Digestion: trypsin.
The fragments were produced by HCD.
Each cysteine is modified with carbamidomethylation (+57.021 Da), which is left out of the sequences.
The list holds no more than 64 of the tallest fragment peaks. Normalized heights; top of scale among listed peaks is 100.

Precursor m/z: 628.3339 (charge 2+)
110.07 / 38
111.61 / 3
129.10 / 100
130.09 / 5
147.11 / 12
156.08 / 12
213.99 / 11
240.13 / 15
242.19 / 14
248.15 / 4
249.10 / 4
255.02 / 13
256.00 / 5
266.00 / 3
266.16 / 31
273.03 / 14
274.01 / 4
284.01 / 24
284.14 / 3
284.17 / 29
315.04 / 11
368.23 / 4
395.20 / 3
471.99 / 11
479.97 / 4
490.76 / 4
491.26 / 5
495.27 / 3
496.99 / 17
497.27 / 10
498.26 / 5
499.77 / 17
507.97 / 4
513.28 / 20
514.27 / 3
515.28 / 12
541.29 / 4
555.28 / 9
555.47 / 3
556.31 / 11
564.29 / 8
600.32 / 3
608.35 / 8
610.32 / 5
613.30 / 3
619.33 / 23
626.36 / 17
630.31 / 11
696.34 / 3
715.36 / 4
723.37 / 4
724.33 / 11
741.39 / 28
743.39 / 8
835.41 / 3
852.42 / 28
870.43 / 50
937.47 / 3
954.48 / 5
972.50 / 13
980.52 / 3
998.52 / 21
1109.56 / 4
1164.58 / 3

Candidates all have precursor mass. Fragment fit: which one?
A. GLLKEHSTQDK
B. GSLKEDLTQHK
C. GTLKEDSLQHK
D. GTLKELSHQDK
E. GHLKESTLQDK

Option B. Matching the b and y ions to the spectrum gives 4 for A, 15 for B, 5 for C, 3 for D and 3 for E.

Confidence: confident
Peak identities:
110.07: imm H
129.10: y1-18
130.09: y1-17
147.11: y1
240.13: b3-18
242.19: int LK
266.16: y2-18
284.17: y2
368.23: b4-18
395.20: y3-17
490.76: y8-18^2
491.26: y8-17^2
495.27: y4-18
497.27: b5-18
499.77: y8^2
513.28: y4
515.28: b5
555.28: b10^2
556.31: y9^2
608.35: y5-18
619.33: p-18^2
626.36: y5
630.31: b6
723.37: y6-18
741.39: y6
743.39: b7
852.42: y7-18
870.43: y7
954.48: b9-18
972.50: b9
980.52: y8-18
998.52: y8
1109.56: b10